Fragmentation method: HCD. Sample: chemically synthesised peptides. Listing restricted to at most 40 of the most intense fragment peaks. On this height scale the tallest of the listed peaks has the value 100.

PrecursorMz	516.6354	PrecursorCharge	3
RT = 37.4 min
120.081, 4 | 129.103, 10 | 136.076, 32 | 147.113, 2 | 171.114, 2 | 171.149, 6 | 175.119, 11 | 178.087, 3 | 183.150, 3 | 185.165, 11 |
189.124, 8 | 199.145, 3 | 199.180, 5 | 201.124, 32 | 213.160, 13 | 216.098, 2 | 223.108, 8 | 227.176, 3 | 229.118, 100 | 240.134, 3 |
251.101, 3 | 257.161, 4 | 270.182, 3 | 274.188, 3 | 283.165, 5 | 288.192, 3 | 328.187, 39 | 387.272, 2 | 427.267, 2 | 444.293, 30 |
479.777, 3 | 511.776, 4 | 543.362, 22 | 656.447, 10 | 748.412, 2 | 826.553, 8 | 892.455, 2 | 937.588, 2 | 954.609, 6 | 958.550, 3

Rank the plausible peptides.
YSSQKQGLLVGIVR [firm]

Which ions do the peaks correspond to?
136.08 -> immonium Y | 175.12 -> y1 | 223.11 -> a2 | 251.10 -> b2 | 257.16 -> y2-NH3 | 270.18 -> int. LVG | 274.19 -> y2 | 387.27 -> y3 | 427.27 -> y4-NH3 | 444.29 -> y4 | 543.36 -> y5 | 656.45 -> y6 | 826.55 -> y8 | 892.46 -> b8 | 937.59 -> y9-NH3 | 954.61 -> y9